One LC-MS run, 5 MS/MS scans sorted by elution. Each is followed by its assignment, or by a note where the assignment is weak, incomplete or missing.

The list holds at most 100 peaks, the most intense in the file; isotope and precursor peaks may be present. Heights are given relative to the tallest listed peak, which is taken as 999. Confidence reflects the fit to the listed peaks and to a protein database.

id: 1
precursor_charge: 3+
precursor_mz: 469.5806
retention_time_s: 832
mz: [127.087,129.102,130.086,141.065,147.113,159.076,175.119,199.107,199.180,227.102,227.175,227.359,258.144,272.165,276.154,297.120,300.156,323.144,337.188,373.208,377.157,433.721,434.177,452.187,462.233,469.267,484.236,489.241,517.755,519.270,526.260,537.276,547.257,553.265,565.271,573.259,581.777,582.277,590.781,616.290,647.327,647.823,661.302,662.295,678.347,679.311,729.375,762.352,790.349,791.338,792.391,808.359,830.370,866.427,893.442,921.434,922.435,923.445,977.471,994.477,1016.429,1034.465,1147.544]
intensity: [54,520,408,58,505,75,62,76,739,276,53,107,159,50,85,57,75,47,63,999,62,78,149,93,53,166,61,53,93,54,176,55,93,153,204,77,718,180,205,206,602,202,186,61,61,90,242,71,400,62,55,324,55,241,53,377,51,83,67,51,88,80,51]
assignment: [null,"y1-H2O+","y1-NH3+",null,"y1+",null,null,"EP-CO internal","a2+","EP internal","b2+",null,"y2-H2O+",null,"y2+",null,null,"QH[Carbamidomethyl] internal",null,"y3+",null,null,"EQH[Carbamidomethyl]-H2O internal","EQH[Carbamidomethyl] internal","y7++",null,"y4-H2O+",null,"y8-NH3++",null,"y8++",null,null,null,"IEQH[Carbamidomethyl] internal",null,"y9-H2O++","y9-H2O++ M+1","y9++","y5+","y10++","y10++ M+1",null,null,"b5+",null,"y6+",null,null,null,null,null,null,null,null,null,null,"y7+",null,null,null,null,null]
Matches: {"IIEQH[Carbamidomethyl]INEPEK": "50%", "IIE[Carbamidomethyl]QHINEPEK": "25%"}
The fragments leave the site open.

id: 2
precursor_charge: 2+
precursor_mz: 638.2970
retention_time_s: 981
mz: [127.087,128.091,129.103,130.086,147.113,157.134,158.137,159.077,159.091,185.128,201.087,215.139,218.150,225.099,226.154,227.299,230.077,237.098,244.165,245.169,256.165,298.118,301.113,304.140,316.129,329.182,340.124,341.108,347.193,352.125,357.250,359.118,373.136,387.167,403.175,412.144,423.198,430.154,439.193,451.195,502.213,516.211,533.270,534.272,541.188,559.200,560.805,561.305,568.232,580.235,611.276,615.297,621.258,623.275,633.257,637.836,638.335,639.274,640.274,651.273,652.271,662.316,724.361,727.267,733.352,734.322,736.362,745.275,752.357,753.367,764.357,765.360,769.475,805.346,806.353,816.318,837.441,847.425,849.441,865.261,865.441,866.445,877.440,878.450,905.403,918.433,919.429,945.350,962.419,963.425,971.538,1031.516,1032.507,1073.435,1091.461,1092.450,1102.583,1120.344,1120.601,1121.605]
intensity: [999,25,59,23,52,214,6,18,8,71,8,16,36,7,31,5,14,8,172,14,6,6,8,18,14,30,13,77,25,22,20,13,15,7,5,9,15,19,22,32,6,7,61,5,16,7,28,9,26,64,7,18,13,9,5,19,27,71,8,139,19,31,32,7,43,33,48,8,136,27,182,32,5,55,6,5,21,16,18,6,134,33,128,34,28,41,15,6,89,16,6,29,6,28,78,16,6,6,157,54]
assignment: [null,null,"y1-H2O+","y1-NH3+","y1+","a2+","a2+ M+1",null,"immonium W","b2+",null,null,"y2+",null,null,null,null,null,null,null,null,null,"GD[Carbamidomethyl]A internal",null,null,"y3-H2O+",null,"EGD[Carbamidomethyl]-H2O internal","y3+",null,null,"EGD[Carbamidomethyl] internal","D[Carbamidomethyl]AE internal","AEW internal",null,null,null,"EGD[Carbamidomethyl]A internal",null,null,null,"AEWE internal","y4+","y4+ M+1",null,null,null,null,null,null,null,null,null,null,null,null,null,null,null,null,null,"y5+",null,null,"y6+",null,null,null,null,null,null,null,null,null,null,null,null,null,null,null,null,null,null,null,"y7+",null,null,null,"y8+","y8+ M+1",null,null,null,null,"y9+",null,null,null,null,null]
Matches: {"ALEGD[Carbamidomethyl]AEWEAK": "75%"}

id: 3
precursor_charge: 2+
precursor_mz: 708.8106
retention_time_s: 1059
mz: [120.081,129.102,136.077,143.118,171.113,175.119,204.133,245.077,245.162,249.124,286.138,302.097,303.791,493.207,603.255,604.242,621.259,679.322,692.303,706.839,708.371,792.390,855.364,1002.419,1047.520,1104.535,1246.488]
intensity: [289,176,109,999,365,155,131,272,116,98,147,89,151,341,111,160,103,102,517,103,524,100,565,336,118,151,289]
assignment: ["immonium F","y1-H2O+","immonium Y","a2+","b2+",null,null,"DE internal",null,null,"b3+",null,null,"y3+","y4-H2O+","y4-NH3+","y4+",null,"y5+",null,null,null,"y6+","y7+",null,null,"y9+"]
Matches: {"GIDEFYAQC[Carbamidomethyl]E[Carbamidomethyl]K": "65%", "GIDEFYAQC[Carbamidomethyl]EK[Carbamidomethyl]": "5%"}
The fragments leave the site open.

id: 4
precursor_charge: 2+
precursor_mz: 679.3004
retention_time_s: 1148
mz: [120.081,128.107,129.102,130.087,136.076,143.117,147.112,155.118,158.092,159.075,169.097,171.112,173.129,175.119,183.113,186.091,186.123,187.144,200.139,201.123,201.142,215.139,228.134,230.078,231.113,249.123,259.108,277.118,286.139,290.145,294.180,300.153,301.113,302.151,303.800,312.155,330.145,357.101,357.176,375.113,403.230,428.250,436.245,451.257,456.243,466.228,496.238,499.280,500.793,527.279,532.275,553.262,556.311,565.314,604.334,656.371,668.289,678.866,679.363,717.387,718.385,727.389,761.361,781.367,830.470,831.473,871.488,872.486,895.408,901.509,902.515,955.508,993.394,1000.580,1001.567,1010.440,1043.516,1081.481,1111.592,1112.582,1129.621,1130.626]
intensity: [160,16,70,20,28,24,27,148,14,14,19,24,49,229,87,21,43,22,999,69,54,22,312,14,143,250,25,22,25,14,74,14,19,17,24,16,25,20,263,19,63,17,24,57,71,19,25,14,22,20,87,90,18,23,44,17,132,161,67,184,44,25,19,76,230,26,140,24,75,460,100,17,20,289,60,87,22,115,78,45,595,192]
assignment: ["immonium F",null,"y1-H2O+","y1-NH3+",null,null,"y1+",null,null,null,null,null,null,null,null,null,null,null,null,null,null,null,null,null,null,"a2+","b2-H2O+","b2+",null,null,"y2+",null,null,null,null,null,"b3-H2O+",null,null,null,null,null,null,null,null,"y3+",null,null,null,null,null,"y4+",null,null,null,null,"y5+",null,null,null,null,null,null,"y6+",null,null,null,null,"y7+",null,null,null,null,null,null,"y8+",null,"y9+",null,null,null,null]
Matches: {"EFADNLDSD[Carbamidomethyl]FK": "75%"}

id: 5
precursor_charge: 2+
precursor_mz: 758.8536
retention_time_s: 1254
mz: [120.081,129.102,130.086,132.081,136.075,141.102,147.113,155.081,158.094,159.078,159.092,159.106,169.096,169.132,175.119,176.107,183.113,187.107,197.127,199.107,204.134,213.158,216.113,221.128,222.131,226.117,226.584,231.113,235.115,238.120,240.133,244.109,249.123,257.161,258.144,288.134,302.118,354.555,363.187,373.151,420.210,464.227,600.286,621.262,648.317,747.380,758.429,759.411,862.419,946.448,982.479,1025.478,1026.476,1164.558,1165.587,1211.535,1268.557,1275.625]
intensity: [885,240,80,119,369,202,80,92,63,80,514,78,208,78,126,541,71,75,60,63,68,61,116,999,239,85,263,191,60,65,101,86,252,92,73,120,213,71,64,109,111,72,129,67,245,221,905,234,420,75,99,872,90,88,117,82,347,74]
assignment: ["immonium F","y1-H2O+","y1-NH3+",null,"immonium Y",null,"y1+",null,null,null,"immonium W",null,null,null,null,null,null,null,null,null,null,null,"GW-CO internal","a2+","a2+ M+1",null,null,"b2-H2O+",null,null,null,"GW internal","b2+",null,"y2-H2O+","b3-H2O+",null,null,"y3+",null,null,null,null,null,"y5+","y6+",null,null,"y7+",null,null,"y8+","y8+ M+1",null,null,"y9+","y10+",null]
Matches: {"FTGWYDVD[Carbamidomethyl]LSEK": "70%"}

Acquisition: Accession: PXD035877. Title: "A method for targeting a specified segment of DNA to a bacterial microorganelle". Origin (species): Escherichia coli. Sample details: strain: JW0336 (Keio collection, lacI deletion); material: affinity-purified Pdu microcompartments; treatment: L-arabinose induction; dose: 0.4% L-arabinose; time: 1 h induction; medium: M9 minimal medium with 0.2% glucose; extract: SDS-PAGE gel band tryptic digest; method: nanoLC C18, solariX XR FT-ICR, HCD MS/MS. Peptides were generated by digestion with trypsin. Fragmentation mode: HCD.